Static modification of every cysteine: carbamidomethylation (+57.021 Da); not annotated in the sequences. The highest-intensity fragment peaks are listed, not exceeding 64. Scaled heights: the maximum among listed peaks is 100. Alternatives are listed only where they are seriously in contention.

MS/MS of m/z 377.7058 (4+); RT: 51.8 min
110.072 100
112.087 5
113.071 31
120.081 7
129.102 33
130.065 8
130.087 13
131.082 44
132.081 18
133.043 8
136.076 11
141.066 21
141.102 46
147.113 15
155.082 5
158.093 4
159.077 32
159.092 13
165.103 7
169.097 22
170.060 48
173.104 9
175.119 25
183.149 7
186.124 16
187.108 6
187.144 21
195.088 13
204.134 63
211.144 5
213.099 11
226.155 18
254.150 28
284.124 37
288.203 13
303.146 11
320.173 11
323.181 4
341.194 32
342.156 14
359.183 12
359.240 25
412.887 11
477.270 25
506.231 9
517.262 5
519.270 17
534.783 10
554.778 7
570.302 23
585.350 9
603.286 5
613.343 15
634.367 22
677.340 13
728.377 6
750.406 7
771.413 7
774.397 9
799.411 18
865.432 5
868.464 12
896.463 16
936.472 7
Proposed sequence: GTLPADYRPPVHGK
Confidence in the match: 99%
Molecular formula: C68H106N20O19 | Theoretical neutral mass: 1506.7943 Da | Mass error: -0.1 ppm | Share of listed intensity explained: 57% | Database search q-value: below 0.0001 | Protein: Pentacotripeptide-repeat region of PRORP domain-containing protein (LtaPh_2017200, A0A640KET7) | Position in protein: 46-59 | Precursor neutral mass: 1506.794 Da
Identified fragments: 147.113 -> y1 | 204.134 -> y2 | 341.194 -> y3 | 634.367 -> y6 | 477.270 -> y8++ | 570.302 -> y10++ | 412.887 -> y11+++ | 159.077 -> b2 | 129.102 -> y1-H2O | 130.087 -> y1-NH3 | 186.124 -> y2-H2O | 187.108 -> y2-NH3 | 323.181 -> y3-H2O | 141.066 -> b2-H2O | 254.150 -> b3-H2O | 131.082 -> a2 | 141.102 -> int PA-CO | 169.097 -> int PA | 183.149 -> int LP-CO | 195.088 -> int HG | 211.144 -> int LP | 284.124 -> int PAD | 320.173 -> int YR | 603.286 -> int PADYR | 110.072 -> immonium H | 112.087 -> immonium R-NH3 | 136.076 -> immonium Y

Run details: Species listed for the study: Leishmania tarentolae and Trypanosoma cruzi cruzi. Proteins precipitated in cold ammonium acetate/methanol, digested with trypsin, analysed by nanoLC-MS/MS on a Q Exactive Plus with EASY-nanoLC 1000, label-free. Protease for the digest: trypsin. Fragmentation method: HCD.